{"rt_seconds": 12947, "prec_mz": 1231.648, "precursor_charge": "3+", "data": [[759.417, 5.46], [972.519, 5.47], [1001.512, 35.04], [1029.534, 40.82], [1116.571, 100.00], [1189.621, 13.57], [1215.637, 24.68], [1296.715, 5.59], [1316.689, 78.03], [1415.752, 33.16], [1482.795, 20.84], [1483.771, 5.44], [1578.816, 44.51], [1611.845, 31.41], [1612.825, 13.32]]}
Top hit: MVVRQPLELTESVEKFDIYVTVSGGGVSGQAGAIR
Probability: 0.90
Mods: none; Cleavages seen: 11 of 34; Species: Pseudomonas putida
Explained peaks: [(759.42, "y8"), (972.52, "y11"), (1001.51, "b17++"), (1029.53, "y12"), (1116.57, "y13"), (1215.64, "y14"), (1316.69, "y15"), (1415.75, "y16"), (1482.80, "b13"), (1578.82, "y17"), (1611.85, "b14")]

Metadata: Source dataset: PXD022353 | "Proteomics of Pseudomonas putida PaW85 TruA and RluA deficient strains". The sample analysed here came from Pseudomonas putida KT2440. The sample: strain: PaW85 (KT2440 isogenic); material: whole cells; genotype: wild type; medium: M9 glucose + casamino acids; time: mid-log phase. Protease for the digest: trypsin. The measurements were made on LTQ Orbitrap XL.